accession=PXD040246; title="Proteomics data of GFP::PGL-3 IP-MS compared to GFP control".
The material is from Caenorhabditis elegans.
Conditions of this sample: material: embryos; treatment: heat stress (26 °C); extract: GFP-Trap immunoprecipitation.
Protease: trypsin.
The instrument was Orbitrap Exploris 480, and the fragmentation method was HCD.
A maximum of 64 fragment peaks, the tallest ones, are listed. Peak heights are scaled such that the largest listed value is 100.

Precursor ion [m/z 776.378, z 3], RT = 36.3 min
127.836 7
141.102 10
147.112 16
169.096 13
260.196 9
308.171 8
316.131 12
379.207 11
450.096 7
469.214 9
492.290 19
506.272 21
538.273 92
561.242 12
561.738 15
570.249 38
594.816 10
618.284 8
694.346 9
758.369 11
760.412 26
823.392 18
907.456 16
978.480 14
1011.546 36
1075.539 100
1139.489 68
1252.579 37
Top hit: IGHALSDENSDLPAM(ox)GQDSLLK
Estimated confidence: secure
Chemical formula: C97H159N27O37S
Share of listed intensity explained: 96%
From protein: Transmembrane GTPase fzo-1 (fzo-1, Q23424)
Identified fragments: 141.102: PA-CO internal; 147.112: y1; 169.096: PA internal; 260.196: y2; 308.171: b3; 316.131: PAM(ox) internal; 379.207: b4; 469.214: b9++; 492.290: b5; 506.272: y10-CH4SO++; 538.273: y10++; 561.242: b11-H2O++; 561.738: b11-NH3++; 570.249: b11++; 594.816: y11++; 618.284: b12-NH3++; 694.346: b7; 760.412: y7; 823.392: b8; 907.456: y8; 978.480: y9; 1011.546: y10-CH4SO; 1075.539: y10; 1139.489: b11; 1252.579: b12